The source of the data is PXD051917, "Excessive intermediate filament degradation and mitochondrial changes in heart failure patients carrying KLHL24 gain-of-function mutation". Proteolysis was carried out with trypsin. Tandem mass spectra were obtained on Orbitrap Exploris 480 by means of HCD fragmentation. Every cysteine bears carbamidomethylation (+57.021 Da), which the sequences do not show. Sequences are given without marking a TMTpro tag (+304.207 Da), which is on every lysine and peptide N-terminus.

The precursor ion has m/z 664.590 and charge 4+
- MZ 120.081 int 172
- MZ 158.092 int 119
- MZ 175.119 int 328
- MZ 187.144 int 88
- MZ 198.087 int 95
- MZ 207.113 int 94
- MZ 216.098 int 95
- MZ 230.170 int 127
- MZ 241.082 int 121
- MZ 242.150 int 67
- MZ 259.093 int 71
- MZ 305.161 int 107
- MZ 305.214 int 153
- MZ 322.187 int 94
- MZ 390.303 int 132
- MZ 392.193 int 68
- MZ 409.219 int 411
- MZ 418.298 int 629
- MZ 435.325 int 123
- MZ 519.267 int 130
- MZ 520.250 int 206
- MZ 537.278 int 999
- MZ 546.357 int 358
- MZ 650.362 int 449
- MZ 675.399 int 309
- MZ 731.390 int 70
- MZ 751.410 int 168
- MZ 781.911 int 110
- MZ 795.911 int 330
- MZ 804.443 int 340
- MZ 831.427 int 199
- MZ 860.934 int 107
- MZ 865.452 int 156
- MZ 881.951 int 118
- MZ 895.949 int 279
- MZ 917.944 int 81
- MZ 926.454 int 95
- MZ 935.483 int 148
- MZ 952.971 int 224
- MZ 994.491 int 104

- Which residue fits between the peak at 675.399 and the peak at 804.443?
  The difference is 129.044, which corresponds to glutamate (E), residue mass 129.043.

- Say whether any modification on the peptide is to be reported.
  No, none to report.

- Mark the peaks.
  y1 +R = 175.12, y2 +F = 322.19, y3 +S = 409.22, y4 +Q = 537.28, y5 +L = 650.36, y6 +T = 751.41, y7 +N = 865.45, y8 +E = 994.49, y14^2 = 860.93, y15^2 +M = 926.45, b1 +L = 418.30, b2 +Q = 546.36, b3 +E = 675.40, b4 +E = 804.44, b5 +M = 935.48, b9^2 = 731.39, b10^2 +E = 795.91, b11^2 +A = 831.43, b12^2 +E = 895.95, b13^2 +N = 952.97, y1-17 = 158.09, y2-17 = 305.16, y3-17 = 392.19, y4-18 = 519.27, y4-17 = 520.25, y15-17^2 = 917.94, a1 = 390.30, internal-NT-18 = 198.09, internal-NT = 216.10, internal-EE-18 = 241.08, internal-LQ = 242.15, internal-EE = 259.09, immonium F = 120.08, intact tag = 305.21

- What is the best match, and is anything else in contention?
  LQEEMLQREEAENTLQSFR - 99%

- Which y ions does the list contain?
  y1, y2, y3, y4, y5, y6, y7, y8, y14 and y15.

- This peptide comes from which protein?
  Vimentin (VIM, P08670), residues 189 to 207.

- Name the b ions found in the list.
  b1, b2, b3, b4, b5, b9, b10, b11, b12 and b13.